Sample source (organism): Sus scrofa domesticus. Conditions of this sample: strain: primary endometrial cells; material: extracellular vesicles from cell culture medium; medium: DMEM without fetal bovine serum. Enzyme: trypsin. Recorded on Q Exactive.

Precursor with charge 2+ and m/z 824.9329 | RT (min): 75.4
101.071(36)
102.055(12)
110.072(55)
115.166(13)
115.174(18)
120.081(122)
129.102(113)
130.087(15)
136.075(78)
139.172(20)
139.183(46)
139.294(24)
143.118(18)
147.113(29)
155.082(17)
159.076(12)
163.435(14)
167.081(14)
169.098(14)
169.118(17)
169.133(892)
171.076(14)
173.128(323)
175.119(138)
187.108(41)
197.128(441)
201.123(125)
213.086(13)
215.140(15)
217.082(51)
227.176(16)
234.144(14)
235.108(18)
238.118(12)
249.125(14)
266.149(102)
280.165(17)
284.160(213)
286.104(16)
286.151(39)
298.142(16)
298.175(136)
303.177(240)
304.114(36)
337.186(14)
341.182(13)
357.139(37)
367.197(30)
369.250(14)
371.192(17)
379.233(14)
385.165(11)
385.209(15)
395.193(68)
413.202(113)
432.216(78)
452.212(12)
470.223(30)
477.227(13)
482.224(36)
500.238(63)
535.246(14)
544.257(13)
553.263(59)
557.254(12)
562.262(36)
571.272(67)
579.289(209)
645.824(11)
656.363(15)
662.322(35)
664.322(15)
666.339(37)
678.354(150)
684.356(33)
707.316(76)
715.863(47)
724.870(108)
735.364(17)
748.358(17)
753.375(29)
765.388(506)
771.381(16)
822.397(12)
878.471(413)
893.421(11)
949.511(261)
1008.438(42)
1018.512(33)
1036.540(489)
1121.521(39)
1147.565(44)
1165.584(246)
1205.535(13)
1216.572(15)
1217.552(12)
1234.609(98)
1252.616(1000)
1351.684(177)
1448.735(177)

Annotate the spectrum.
1252.616 (y11) | 169.133 (int. PV-28) | 765.388 (y6) | 1036.540 (y9) | 197.128 (int. PV) | 878.471 (y7) | 173.128 (a2) | 949.511 (y8) | 1165.584 (y10) | 303.177 (y2) | 284.160 (int. PVS) | 579.289 (y4) | 1448.735 (y13) | 1351.684 (y12) | 678.354 (y5) | 175.119 (y1) | 298.175 (b3) | 201.123 (b2) | 120.081 (immonium F) | 413.202 (int. PVSE) | 724.870 (y13^2+) | 266.149 (int. PVS-18) | 1234.609 (y11-18) | 432.216 (y3) | 571.272 (int. PVSESA) | 500.238 (int. PVSES) | 217.082 (int. SE) | 715.863 (y13-18^2+) | 1147.565 (y10-18) | 187.108 (int. VS) | 286.151 (y2-17) | 562.262 (y4-17) | 101.071 (immonium Q) | 304.114 (int. SES) | 753.375 (b8-18) | 280.165 (b3-18) | 748.358 (y6-17) | 286.104 (int. SES-18) | 771.381 (b8) | 379.233 (b4-18) | 169.098 (int. VS-18) | 102.055 (immonium E) | 159.076 (int. SA)

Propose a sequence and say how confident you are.
SLPVSESALSVFEQR (confident, 99%)

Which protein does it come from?
Complement C8 gamma chain (C8G, A0A287AFQ4), residues 182 to 196 (other genes whose proteins hold it: 1).

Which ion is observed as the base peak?
m/z 1252.616, ion y11, the last 11 residues (SESALSVFEQR), charge 1+.

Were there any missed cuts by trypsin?
Missed cleavages: none.

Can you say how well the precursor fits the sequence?
The error is +2.7 ppm relative to the theoretical m/z of 824.9307.